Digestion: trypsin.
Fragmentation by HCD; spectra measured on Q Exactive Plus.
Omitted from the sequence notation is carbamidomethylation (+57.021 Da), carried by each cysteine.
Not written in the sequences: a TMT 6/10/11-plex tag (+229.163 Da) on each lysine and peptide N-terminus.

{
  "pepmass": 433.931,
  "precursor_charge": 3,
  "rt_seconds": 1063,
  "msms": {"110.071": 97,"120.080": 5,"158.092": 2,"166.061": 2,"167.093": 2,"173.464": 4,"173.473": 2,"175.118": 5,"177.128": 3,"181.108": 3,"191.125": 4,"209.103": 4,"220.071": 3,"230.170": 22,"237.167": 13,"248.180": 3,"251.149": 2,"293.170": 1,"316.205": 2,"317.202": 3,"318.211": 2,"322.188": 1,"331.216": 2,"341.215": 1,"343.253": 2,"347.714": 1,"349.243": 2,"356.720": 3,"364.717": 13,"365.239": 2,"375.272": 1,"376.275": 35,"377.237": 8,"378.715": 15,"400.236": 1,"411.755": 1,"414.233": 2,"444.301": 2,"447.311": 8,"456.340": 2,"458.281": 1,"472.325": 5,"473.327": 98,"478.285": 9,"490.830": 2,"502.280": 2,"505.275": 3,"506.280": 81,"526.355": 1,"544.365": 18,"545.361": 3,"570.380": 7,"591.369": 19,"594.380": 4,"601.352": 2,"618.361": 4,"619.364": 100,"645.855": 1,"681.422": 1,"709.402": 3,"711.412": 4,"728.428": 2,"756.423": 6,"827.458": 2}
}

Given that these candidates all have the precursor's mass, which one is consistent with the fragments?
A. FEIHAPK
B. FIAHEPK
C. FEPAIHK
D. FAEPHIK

Selected: A, FEIHAPK.

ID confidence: 0.99
Peak assignments: imm. H (110.071), imm. F (120.080), HA-CO internal (181.108), HA internal (209.103), whole tag (230.170), y2++ (237.167), IH internal (251.149), IHA internal (322.188), y4++ (341.215), a1 (349.243), y1 (376.275), b1 (377.237), b4++ (378.715), b5++ (414.233), y2 (473.327), a2 (478.285), b2 (506.280), y3-H2O (526.355), y3 (544.365), a3 (591.369), b3-H2O (601.352), b3 (619.364), y4 (681.422), a4 (728.428), b4 (756.423), b5 (827.458)